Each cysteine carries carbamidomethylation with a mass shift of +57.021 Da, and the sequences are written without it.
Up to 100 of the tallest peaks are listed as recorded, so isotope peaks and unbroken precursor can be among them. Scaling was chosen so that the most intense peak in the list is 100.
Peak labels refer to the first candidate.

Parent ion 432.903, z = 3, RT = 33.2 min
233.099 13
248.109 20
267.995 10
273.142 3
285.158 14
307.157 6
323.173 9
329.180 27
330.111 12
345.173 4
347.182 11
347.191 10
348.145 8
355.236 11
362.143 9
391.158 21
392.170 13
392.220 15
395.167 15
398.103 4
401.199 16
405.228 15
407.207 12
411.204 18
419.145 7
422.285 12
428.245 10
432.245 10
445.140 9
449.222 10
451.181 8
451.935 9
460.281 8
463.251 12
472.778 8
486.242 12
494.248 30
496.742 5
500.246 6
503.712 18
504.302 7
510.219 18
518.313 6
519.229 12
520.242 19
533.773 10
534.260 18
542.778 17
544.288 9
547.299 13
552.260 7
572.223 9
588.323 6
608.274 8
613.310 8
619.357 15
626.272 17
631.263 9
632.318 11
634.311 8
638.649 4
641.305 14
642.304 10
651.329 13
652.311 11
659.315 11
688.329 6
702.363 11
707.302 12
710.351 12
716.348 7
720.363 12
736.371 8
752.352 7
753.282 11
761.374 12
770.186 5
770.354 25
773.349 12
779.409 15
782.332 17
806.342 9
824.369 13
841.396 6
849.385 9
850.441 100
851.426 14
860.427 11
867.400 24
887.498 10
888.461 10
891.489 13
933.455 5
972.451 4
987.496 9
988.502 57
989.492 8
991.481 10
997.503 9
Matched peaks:
y3 +EAK	347.191
y4 +I	460.281
y5 +S	547.299
y7 +TM	779.409
y8 +A	850.441
y9 +H	987.496
y9++	494.248
y10++ +P	542.778
b5	518.313
b6 +T	619.357
y3-H2O	329.180
y7-H2O	761.374
y10-H2O++	533.773
y10-NH3++	534.260
internal VPHA	405.228
internal PHAT	407.207
Best hit: IVPHATMSIEAK, 0.99
Formula: C57H97N15O17S
Calculated monoisotopic mass: 1295.6908 Da
Bond coverage: 8 of 11
Residues the ladder does not order: I1-V2, E10-K12

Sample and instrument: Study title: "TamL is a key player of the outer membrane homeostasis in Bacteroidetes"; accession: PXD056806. organism=Flavobacterium johnsoniae. Sample conditions: medium: CYE medium. Protease used: trypsin. Mass spectrometer: timsTOF Pro.